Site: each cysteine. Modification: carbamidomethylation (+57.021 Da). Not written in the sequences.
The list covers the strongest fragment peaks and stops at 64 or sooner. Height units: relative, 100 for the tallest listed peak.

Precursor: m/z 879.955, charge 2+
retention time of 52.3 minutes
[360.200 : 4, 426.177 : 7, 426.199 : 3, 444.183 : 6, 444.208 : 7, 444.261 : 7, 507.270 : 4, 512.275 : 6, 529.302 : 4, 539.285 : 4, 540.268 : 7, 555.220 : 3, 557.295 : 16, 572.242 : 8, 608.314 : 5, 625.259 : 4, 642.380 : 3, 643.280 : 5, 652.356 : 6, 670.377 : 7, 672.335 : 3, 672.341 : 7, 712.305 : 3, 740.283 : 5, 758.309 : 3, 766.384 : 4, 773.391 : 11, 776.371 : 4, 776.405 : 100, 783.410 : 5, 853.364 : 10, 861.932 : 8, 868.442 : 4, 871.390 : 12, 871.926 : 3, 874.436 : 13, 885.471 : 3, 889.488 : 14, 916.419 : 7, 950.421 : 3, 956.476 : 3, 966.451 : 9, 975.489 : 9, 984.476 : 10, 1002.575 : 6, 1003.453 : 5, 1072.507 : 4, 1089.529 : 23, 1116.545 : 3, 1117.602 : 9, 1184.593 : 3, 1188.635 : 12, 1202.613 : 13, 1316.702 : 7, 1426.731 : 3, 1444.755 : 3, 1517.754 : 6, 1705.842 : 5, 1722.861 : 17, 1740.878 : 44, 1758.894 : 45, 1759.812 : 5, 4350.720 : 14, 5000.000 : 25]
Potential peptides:
* QLSDILNTTTNNPTAR	99%
Modifications: none; Cleavages seen: 9 of 15; Residues whose order the peaks leave open: Q1-L2, S3-D4, P13-R16
Ions assigned:
[360.200 : 4 = unknown, 426.177 : 7 = unknown, 426.199 : 3 = b4-H2O+, 444.183 : 6 = unknown, 444.208 : 7 = b4+, 444.261 : 7 = y4+, 507.270 : 4 = unknown, 512.275 : 6 = unknown, 529.302 : 4 = a5+, 539.285 : 4 = b5-H2O+, 540.268 : 7 = b5-NH3+, 555.220 : 3 = unknown, 557.295 : 16 = b5+, 572.242 : 8 = unknown, 608.314 : 5 = unknown, 625.259 : 4 = unknown, 642.380 : 3 = a6+, 643.280 : 5 = unknown, 652.356 : 6 = unknown, 670.377 : 7 = b6+, 672.335 : 3 = unknown, 672.341 : 7 = y6+, 712.305 : 3 = unknown, 740.283 : 5 = unknown, 758.309 : 3 = unknown, 766.384 : 4 = unknown, 773.391 : 11 = y7+, 776.371 : 4 = unknown, 776.405 : 100 = unknown, 783.410 : 5 = unknown, 853.364 : 10 = unknown, 861.932 : 8 = unknown, 868.442 : 4 = b8-NH3+, 871.390 : 12 = unknown, 871.926 : 3 = unknown, 874.436 : 13 = y8+, 885.471 : 3 = b8+, 889.488 : 14 = unknown, 916.419 : 7 = unknown, 950.421 : 3 = unknown, 956.476 : 3 = unknown, 966.451 : 9 = unknown, 975.489 : 9 = y9+, 984.476 : 10 = unknown, 1002.575 : 6 = unknown, 1003.453 : 5 = unknown, 1072.507 : 4 = y10-NH3+, 1089.529 : 23 = y10+, 1116.545 : 3 = unknown, 1117.602 : 9 = unknown, 1184.593 : 3 = b11-NH3+, 1188.635 : 12 = unknown, 1202.613 : 13 = y11+, 1316.702 : 7 = unknown, 1426.731 : 3 = unknown, 1444.755 : 3 = unknown, 1517.754 : 6 = y14+, 1705.842 : 5 = unknown, 1722.861 : 17 = unknown, 1740.878 : 44 = unknown, 1758.894 : 45 = precursor+, 1759.812 : 5 = unknown, 4350.720 : 14 = unknown, 5000.000 : 25 = unknown]

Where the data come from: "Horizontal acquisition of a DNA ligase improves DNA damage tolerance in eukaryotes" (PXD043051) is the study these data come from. The sample was sourced from Adineta vaga. The sample: material: whole animal soluble protein extract. Protease for the digest: trypsin. Acquired on timsTOF Pro.